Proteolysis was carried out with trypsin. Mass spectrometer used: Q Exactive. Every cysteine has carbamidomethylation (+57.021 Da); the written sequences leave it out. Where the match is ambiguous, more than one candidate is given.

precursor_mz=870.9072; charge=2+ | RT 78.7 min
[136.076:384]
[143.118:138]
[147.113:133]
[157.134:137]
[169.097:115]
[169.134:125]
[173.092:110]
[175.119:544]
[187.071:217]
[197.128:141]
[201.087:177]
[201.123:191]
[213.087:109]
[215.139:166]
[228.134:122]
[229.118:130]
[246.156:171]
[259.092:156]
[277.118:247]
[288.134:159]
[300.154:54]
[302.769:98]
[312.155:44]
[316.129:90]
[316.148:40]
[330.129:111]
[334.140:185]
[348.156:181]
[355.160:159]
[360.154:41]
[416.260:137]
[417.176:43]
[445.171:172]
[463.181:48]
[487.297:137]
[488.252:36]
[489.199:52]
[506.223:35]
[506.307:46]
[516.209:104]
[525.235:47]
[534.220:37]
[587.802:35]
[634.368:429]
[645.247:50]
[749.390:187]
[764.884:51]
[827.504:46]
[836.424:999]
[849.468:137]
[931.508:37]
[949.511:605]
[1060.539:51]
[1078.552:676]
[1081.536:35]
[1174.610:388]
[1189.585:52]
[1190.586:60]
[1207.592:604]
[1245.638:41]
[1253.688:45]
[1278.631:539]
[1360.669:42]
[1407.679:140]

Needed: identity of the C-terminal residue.
R (arginine).

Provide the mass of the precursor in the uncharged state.
(m/z − 1.00728) × 2 = 1739.800 Da.

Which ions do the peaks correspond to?
836.424 y8+, 1078.552 y10+, 949.511 y9+, 1207.592 y11+, 175.119 y1+, 1278.631 y12+, 634.368 y6+, 277.118 int. FE, 187.071 b2+, 201.123 int. IS, 749.390 y7+, 334.140 b3+, 348.156 int. FEA, 201.087 int. EA, 445.171 b4-H2O+, 246.156 y2+, 259.092 int. EE, 1407.679 y13+, 487.297 y5+, 416.260 y4+, 330.129 int. EAE, 173.092 int. EA-CO, 516.209 b5-H2O+, 316.129 b3-H2O+, 1190.586 y11-H2O+ iso1, 1189.585 y11-H2O+, 1060.539 y10-H2O+, 645.247 b6-H2O+, 463.181 b4+, 316.148 int. ISD, 534.220 b5+, 931.508 y9-H2O+, 506.223 a5+

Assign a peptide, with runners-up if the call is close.
EGFEAEEISDFAGLAR, probability 99%

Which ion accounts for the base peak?
The identity of the m/z 836.424 peak is y8+: the last 8 residues (SDFAGLAR), charge 1+.

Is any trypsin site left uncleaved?
Zero.

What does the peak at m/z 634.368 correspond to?
The peak at m/z 634.368 is assigned to y6+, which represents the last 6 residues (FAGLAR), charge 1+.